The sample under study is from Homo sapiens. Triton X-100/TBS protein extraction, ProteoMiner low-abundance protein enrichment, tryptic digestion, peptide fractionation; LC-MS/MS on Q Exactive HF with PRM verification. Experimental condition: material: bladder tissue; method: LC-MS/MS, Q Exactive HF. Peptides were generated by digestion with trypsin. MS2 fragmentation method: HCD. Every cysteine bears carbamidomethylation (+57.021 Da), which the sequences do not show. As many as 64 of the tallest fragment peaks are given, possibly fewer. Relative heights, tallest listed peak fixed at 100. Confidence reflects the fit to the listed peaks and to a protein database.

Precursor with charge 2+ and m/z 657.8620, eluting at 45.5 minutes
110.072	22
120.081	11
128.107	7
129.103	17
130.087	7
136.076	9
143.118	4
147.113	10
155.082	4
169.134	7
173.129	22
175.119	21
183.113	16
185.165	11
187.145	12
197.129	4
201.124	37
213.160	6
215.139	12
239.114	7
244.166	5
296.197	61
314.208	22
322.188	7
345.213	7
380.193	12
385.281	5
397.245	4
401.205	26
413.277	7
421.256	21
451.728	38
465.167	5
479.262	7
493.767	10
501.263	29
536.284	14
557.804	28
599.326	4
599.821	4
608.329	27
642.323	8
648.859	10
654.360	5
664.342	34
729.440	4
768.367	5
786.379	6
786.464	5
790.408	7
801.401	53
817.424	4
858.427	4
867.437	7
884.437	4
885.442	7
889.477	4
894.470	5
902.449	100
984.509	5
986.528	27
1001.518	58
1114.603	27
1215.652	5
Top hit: VTIVTHQDVFR [confident]
Modifications: none | Chemical formula: C59H95N17O17 | Monoisotopic mass: 1313.7092 Da | Precursor error: +0.2 ppm | Intensity explained: 78% | Cleavages seen: 10 of 10 | Source protein: N-acetylglucosamine-1-phosphotransferase subunits alpha/beta (GNPTAB, Q3T906) | Protein positions: 365-375 | Order not fixed by the main ion series: none
Peak assignments:
* 175.119 = y_1
* 322.188 = y_2
* 421.256 = y_3
* 536.284 = y_4
* 664.342 = y_5
* 801.401 = y_6
* 401.205 = y_6 2+
* 902.449 = y_7
* 451.728 = y_7 2+
* 1001.518 = y_8
* 501.263 = y_8 2+
* 1114.603 = y_9
* 557.804 = y_9 2+
* 1215.652 = y_10
* 608.329 = y_10 2+
* 201.124 = b_2
* 314.208 = b_3
* 413.277 = b_4
* 894.470 = b_8
* 884.437 = y_7-H2O
* 599.326 = y_10-H2O 2+
* 599.821 = y_10-NH3 2+
* 183.113 = b_2-H2O
* 296.197 = b_3-H2O
* 173.129 = a_2
* 385.281 = a_4
* 648.859 = precursor-H2O 2+
* 185.165 = int. IV-CO
* 187.145 = int. TI-CO
* 197.129 = int. TI-H2O
* 213.160 = int. IV
* 215.139 = int. TI
* 239.114 = int. TH
* 110.072 = imm(H)
* 120.081 = imm(F)
Looks chimeric with: ELHVYGSVVPVSSRDPTK (3+), giving y_1 147.113, y_3 345.213, b_3 380.193, b_4 479.262, b_5 642.323, b_7 786.379, y_7 790.408, y_8 889.477, y_9 986.528